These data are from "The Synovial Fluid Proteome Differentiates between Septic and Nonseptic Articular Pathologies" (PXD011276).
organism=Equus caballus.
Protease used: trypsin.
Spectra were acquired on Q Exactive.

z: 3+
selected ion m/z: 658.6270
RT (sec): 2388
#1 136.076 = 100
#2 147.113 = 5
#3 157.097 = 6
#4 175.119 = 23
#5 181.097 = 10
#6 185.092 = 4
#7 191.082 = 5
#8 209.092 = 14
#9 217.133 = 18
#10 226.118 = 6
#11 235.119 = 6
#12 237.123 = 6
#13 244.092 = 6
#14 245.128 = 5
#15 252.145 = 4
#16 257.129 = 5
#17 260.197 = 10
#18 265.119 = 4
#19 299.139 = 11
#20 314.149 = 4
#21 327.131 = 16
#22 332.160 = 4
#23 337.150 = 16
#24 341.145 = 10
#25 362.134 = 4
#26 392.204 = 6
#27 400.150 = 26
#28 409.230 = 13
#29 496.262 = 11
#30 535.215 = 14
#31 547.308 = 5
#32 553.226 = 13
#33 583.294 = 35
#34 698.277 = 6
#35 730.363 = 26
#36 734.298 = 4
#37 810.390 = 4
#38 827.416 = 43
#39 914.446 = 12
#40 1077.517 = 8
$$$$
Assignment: EPQDTYYYSPFSSPHR
Certainty: secure
PTMs: none
Formula: C90H120N22O29
Monoisotopic mass: 1972.8592 Da
Intensity explained: 82%
Protein: Clusterin (CLU, Q29482)
Organism: Equus caballus
Measured neutral mass: 1972.859 Da
What each peak is: 136.076 imm Y, 157.097 int. SP-CO, 175.119 y1, 185.092 int. SP, 209.092 b2-H2O, 217.133 int. PF-CO, 226.118 int. PQ, 235.119 int. PH, 237.123 int. TY-CO, 244.092 int. QD, 245.128 int. PF, 265.119 int. TY, 299.139 int. YY-CO, 314.149 int. SPF-H2O, 327.131 int. YY, 332.160 int. SPF, 337.150 b3-H2O, 341.145 int. PQD, 392.204 y3-NH3, 409.230 y3, 496.262 y4, 553.226 b5-H2O, 583.294 y5, 730.363 y6, 734.298 b6, 810.390 y7-NH3, 827.416 y7, 914.446 y8, 1077.517 y9